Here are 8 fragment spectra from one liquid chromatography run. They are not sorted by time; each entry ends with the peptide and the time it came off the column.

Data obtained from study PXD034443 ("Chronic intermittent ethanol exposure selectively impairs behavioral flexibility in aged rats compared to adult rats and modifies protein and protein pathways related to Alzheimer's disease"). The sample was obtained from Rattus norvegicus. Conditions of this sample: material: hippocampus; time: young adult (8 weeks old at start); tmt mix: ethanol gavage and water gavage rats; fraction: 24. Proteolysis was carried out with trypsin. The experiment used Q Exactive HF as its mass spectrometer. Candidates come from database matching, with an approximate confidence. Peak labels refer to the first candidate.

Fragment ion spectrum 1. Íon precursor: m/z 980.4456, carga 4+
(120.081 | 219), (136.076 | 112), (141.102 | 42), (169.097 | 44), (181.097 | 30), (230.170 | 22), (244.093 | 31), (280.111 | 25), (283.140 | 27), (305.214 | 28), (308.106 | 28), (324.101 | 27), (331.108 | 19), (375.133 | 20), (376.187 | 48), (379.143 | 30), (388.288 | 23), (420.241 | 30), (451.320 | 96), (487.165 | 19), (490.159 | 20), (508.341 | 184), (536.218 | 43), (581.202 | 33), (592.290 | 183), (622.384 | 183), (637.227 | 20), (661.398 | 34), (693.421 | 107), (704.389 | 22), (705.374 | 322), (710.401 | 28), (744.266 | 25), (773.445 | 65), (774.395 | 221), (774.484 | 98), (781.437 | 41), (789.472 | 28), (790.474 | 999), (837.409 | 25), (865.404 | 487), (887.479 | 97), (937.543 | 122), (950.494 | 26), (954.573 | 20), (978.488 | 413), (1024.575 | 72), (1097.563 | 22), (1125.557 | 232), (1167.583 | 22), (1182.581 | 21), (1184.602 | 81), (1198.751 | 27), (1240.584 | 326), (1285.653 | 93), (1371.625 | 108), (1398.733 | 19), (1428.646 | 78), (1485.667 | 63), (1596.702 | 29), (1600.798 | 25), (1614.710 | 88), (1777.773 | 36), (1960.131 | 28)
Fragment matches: 790.474 [y5], 865.404 [b5], 978.488 [b6], 1240.584 [b8], 705.374 [b4], 1125.557 [b7], 120.081 [Imm-F], 508.341 [y2], 592.290 [b3], 622.384 [y3], 937.543 [y6], 136.076 [Imm-Y], 1371.625 [b9], 693.421 [y4], 451.320 [y1], 1285.653 [y9], 1614.710 [b12], 1184.602 [y8], 1428.646 [b10], 1024.575 [y7], 773.445 [y5-NH3], 1485.667 [b11], 376.187 [internal LFD], 169.097 [internal PA], 536.218 [internal C[Carbamidomethyl]LFD], 141.102 [internal PA-CO], 1777.773 [b13], 244.093 [internal GGE], 379.143 [internal C[Carbamidomethyl]FA], 420.241 [b1], 1596.702 [b12-H2O], 305.214 [whole tag], 308.106 [internal C[Carbamidomethyl]F], 283.140 [internal PAN], 324.101 [internal YC[Carbamidomethyl]], 950.494 [a6], 837.409 [a5], 1600.798 [y12], 280.111 [internal C[Carbamidomethyl]F-CO], 1167.583 [y8-NH3], 1097.563 [a7], 375.133 [internal MGGE], 1398.733 [y10], 487.165 [internal YYC[Carbamidomethyl]]
Candidates:
#1 [TMTpro]-DGDIC[Carbamidomethyl]LFDMGGEYYC[Carbamidomethyl]FASDITC[Carbamidomethyl]SFPANGK[TMTpro] (confidence 0.99)
Recorded at 103.0 min

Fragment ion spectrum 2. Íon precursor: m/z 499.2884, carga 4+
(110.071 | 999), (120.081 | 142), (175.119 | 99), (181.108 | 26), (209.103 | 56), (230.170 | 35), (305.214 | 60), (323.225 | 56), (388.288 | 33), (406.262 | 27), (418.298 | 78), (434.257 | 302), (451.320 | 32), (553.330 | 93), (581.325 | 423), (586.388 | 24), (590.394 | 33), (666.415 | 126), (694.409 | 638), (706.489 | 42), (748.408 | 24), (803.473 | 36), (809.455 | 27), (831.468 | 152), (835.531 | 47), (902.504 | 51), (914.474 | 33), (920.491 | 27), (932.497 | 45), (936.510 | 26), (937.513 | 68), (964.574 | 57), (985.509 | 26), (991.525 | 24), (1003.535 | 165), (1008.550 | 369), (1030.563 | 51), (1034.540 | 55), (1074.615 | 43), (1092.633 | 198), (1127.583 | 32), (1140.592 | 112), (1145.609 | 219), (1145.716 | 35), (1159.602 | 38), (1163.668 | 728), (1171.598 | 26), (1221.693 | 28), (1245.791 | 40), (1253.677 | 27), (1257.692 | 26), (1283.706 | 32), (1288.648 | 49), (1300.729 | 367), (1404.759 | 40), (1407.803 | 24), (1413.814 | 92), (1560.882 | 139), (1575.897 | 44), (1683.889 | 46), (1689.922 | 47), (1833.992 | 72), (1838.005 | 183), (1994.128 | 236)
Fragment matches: 110.071 [Imm-H], 1163.668 [y7], 694.409 [b3], 581.325 [b2], 1300.729 [y8], 434.257 [b1], 1994.128 [precursor], 1092.633 [y6], 831.468 [b4], 120.081 [Imm-F], 1560.882 [y10], 666.415 [a3], 175.119 [y1], 553.330 [a2], 1413.814 [y9], 305.214 [whole tag], 964.574 [y5], 209.103 [internal HA], 902.504 [b5], 1030.563 [b6], 1288.648 [b8], 835.531 [y4], 1074.615 [y6-H2O], 706.489 [y3], 1159.602 [b7], 803.473 [a4], 590.394 [y2-NH3], 1283.706 [y8-NH3], 406.262 [a1], 181.108 [internal HA-CO]
Candidates:
#1 [TMTpro]-EFLHAQEEVK[TMTpro]R (confidence 0.99)
Recorded at 38.8 min

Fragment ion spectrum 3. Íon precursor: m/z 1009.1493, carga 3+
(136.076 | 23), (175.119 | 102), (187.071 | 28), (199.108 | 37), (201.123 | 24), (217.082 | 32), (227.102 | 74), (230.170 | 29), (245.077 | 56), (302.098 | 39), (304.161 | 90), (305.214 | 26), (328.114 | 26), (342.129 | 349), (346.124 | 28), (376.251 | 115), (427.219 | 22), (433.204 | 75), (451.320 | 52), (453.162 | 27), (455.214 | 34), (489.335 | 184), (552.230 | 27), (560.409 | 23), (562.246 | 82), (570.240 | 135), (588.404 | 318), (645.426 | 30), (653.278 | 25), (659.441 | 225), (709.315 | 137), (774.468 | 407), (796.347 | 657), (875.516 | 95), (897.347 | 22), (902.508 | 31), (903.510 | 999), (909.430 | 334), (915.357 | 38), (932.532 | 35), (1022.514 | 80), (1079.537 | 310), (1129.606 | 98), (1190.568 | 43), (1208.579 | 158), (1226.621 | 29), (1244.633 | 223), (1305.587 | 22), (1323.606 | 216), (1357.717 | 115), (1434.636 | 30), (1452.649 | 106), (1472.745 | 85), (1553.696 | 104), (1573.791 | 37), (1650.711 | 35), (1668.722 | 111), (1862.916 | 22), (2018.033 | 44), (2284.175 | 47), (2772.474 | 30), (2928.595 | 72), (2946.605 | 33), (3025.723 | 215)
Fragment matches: 903.510 [b6], 796.347 [y6], 774.468 [b5], 342.129 [internal DEP], 909.430 [y7], 588.404 [b3], 1079.537 [y9], 659.441 [b4], 1244.633 [b9], 1323.606 [y11], 489.335 [b2], 1208.579 [y10], 709.315 [y5], 570.240 [internal PEDLD], 376.251 [b1], 1357.717 [b10], 1668.722 [y14], 1452.649 [y12], 1553.696 [y13], 175.119 [y1], 1129.606 [b8], 875.516 [a6], 304.161 [y2], 1472.745 [b11], 562.246 [y4], 1022.514 [y8], 433.204 [y3], 227.102 [internal EP], 245.077 [internal DE], 1190.568 [y10-H2O], 302.098 [internal DEG], 1573.791 [b12], 199.108 [internal EP-CO], 1650.711 [y14-H2O], 455.214 [internal PEDL], 217.082 [internal DT], 1434.636 [y12-H2O], 1226.621 [b9-H2O], 187.071 [internal AD], 346.124 [internal DTE], 328.114 [internal DTE-H2O], 305.214 [whole tag], 201.123 [internal IS], 560.409 [a3], 1305.587 [y11-H2O]
Candidates:
#1 [TMTpro]-ALVADEPEDLDTEDEGLISFEEER (confidence 0.99)
Recorded at 90.3 min

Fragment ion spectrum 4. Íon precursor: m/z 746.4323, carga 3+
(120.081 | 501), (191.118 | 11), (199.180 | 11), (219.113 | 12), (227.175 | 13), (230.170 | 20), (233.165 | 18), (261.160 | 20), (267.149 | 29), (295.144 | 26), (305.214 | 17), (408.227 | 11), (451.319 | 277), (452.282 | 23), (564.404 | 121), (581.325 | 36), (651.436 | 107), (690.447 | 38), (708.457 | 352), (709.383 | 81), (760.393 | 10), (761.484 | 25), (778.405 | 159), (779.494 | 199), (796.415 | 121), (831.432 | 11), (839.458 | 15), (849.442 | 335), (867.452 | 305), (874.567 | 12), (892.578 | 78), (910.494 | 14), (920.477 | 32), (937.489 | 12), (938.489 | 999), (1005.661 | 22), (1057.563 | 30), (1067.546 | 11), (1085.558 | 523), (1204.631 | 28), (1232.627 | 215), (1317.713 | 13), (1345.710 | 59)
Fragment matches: 938.489 [b6], 1085.558 [b7], 120.081 [Imm-F], 708.457 [y4], 849.442 [b5-H2O], 867.452 [b5], 451.319 [y1], 1232.627 [b8], 779.494 [y5], 778.405 [b4-H2O], 796.415 [b4], 564.404 [y2], 651.436 [y3], 709.383 [b3], 892.578 [y6], 1345.710 [b9], 690.447 [y4-H2O], 581.325 [b2], 920.477 [b6-H2O], 1057.563 [a7], 267.149 [internal FF-CO], 1204.631 [a8], 295.144 [internal FF], 761.484 [y5-H2O], 452.282 [b1], 1005.661 [y7], 261.160 [internal FL], 233.165 [internal FL-CO], 305.214 [whole tag], 839.458 [a5], 910.494 [a6], 227.175 [internal LL], 1317.713 [a9], 219.113 [internal AF], 874.567 [y6-H2O], 199.180 [internal LL-CO], 191.118 [internal AF-CO], 408.227 [internal FFL], 1067.546 [b7-H2O]
Candidates:
#1 [TMTpro]-FEQSAAFFLLAGSLK[TMTpro] (confidence 0.99)
Recorded at 103.3 min

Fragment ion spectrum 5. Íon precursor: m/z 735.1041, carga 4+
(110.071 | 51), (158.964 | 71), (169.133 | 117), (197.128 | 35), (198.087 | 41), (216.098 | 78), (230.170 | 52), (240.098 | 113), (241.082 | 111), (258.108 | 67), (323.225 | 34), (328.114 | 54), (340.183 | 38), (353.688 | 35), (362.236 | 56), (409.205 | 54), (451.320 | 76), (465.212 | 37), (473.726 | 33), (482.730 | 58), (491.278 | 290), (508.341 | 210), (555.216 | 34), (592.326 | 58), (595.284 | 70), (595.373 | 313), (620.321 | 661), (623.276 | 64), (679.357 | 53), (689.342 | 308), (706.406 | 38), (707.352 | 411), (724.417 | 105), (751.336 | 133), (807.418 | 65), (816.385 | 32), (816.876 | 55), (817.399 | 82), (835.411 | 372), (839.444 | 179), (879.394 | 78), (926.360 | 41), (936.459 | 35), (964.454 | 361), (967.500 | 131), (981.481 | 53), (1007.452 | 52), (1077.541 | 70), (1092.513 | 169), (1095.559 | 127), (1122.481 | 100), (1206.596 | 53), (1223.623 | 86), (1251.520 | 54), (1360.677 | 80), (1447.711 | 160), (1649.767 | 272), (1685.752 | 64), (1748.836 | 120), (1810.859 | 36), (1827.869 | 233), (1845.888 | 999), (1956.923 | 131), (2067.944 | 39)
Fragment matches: 1845.888 [y14], 620.321 [b3], 707.352 [b4], 835.411 [b5], 964.454 [b6], 595.373 [y3], 689.342 [b4-H2O], 491.278 [b2], 1649.767 [y12], 1827.869 [y14-H2O], 508.341 [y2], 839.444 [y5], 1092.513 [b7], 1447.711 [y10], 967.500 [y6], 1956.923 [y15-NH3], 1095.559 [y7], 1748.836 [y13], 169.133 [internal PV-CO], 240.098 [internal QE-H2O], 724.417 [y4], 1223.623 [y8], 817.399 [b5-H2O], 1360.677 [y9], 216.098 [internal SQ], 451.320 [y1], 1077.541 [y7-H2O], 258.108 [internal QE], 807.418 [a5], 623.276 [internal PVSDSH], 592.326 [a3], 362.236 [b1], 816.876 [y12-NH3^2], 679.357 [a4], 1206.596 [y8-NH3], 110.071 [Imm-H], 198.087 [internal SQ-H2O], 706.406 [y4-H2O], 936.459 [a6], 197.128 [internal PV], 816.385 [y19^3]
Candidates:
#1 [TMTpro]-GEESQEQPVSDSHQQQDESGK[TMTpro] (confidence 0.99)
Recorded at 26.4 min

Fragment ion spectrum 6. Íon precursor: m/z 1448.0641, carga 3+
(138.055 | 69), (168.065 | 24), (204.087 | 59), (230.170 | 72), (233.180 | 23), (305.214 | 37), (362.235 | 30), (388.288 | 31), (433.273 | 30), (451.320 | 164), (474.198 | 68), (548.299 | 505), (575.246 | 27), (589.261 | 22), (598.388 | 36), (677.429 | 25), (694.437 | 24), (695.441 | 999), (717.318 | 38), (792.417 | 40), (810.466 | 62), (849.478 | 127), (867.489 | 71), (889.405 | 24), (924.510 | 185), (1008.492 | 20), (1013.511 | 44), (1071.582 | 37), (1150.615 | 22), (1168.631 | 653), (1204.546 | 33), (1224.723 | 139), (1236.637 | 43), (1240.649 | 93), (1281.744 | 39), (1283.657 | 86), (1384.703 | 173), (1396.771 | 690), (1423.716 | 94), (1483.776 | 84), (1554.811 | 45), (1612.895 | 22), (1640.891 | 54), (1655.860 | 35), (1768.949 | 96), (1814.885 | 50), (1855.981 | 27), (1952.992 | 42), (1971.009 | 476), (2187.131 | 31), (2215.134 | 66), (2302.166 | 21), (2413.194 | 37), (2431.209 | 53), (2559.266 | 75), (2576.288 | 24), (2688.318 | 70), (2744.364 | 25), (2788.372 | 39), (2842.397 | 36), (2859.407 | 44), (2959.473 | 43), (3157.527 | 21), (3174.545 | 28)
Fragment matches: 695.441 [y3], 1396.771 [b8], 1168.631 [y8], 548.299 [b3], 1971.009 [b13], 924.510 [y6], 1384.703 [y10], 451.320 [y1], 1224.723 [b6], 849.478 [y5-H2O], 1768.949 [b11], 1283.657 [y9], 1483.776 [y11], 2559.266 [b18], 867.489 [y5], 474.198 [internal PFGGD], 2215.134 [b15], 810.466 [y4], 1640.891 [b10], 2431.209 [b17], 1554.811 [y12], 2859.407 [b21], 1952.992 [b13-H2O], 792.417 [b5], 1281.744 [b7], 2788.372 [b20], 717.318 [internal PFSEQQ], 1071.582 [y7], 2413.194 [b17-H2O], 305.214 [whole tag], 598.388 [y2], 2842.397 [b21-NH3], 1655.860 [y13], 2187.131 [a15], 362.235 [b1], 433.273 [b2], 3174.545 [b24], 575.246 [internal PFQSD], 1855.981 [b12], 677.429 [y3-H2O], 589.261 [internal PFSEQ], 1612.895 [a10], 1150.615 [y8-H2O], 2302.166 [b16], 3157.527 [b24-NH3]
Candidates:
#1 [TMTpro]-GADPFK[TMTpro]GDPFQSDPFSEQQTAVTDPFGGDPFK[TMTpro] (confidence 0.99)
Recorded at 95.4 min

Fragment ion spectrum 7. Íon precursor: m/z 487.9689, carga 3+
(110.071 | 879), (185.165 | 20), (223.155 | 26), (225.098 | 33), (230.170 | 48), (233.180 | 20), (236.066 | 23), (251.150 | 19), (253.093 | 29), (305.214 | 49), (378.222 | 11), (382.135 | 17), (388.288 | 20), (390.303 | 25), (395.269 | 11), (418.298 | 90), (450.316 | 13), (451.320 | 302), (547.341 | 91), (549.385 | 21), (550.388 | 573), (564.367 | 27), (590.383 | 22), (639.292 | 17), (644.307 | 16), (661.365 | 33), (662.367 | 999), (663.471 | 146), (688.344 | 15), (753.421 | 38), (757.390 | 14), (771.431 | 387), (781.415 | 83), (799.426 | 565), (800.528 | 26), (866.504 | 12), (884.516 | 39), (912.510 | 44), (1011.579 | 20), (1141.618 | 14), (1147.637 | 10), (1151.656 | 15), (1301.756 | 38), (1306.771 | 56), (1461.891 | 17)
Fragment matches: 662.367 [b3], 110.071 [Imm-H], 550.388 [y2], 799.426 [b4], 771.431 [a4], 451.320 [y1], 663.471 [y3], 547.341 [b2], 418.298 [b1], 781.415 [b4-H2O], 305.214 [whole tag], 912.510 [b5], 884.516 [a5], 225.098 [internal DH-CO], 253.093 [internal DH], 800.528 [y4], 223.155 [internal HI-CO], 390.303 [a1], 1011.579 [b6], 251.150 [internal HI], 1461.891 [precursor], 382.135 [internal EDH]
Candidates:
#1 [TMTpro]-IEDHIVK[TMTpro] (confidence 0.99)
Recorded at 43.9 min

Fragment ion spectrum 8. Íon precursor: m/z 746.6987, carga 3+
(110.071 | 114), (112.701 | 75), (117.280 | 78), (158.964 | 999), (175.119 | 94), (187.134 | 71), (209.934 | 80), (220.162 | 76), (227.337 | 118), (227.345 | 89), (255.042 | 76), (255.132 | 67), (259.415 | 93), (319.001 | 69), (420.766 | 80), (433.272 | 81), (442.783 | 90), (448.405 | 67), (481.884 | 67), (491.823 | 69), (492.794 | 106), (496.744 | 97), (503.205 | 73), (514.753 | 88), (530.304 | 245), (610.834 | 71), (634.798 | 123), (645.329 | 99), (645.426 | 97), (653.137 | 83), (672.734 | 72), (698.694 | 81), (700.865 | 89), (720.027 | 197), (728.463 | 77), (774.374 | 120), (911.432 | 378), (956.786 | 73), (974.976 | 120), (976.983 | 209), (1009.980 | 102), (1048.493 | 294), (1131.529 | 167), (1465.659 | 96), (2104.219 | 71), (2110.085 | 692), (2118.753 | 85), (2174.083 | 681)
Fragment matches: 911.432 [y7], 1048.493 [y8], 530.304 [y4], 1131.529 [y9-CH4SO], 774.374 [y6], 110.071 [Imm-H], 645.329 [y5], 645.426 [b3], 175.119 [y1], 433.272 [b1], 728.463 [b4-CH4SO]
Candidates:
#1 [TMTpro]-QLVM[Oxidation]NHM[Oxidation]HHEDQQVR (confidence 0.99)
Recorded at 22.4 min